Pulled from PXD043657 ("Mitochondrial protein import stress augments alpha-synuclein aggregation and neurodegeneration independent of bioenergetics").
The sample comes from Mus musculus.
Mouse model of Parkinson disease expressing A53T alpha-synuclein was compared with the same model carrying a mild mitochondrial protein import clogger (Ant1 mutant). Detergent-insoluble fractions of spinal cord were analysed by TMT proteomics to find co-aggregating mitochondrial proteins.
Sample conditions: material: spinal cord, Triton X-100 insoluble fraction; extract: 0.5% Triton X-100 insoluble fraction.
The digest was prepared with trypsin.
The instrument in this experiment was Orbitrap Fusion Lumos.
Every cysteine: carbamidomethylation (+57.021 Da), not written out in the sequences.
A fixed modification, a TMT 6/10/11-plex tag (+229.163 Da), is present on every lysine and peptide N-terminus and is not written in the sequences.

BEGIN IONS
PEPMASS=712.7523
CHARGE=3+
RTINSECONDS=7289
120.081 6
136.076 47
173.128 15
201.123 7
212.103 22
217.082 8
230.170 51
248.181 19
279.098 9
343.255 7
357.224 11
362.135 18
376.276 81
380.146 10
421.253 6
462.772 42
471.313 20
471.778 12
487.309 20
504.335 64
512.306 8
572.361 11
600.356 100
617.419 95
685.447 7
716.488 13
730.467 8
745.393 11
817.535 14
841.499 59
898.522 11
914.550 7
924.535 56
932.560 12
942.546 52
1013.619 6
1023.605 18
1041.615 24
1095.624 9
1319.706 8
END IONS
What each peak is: 600.356 [b3] | 617.419 [y3] | 376.276 [y1] | 504.335 [y2] | 841.499 [b5] | 924.535 [b6-H2O] | 942.546 [b6] | 230.170 [intact tag] | 136.076 [Y immonium] | 1041.615 [b7] | 487.309 [y2-NH3] | 471.313 [b2] | 1023.605 [b7-H2O] | 362.135 [int YDT-H2O] | 173.128 [int TV-CO] | 817.535 [y5] | 716.488 [y4] | 932.560 [y6] | 572.361 [a3] | 380.146 [int YDT] | 279.098 [int YD] | 1095.624 [y7] | 217.082 [int DT] | 1319.706 [b9] | 914.550 [y6-H2O] | 343.255 [b1] | 201.123 [int TV] | 1013.619 [a7]
Leading candidate: LQELQTVYDTVLQK, confident
Mods: only the fixed ones
Matched intensity: 84%
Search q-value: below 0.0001
Protein match: Nesprin-1 (Syne1, Q6ZWR6)
Protein's organism: Mus musculus
Precursor neutral mass: 2135.235 Da
Order not shown by the fragments: L4-Q5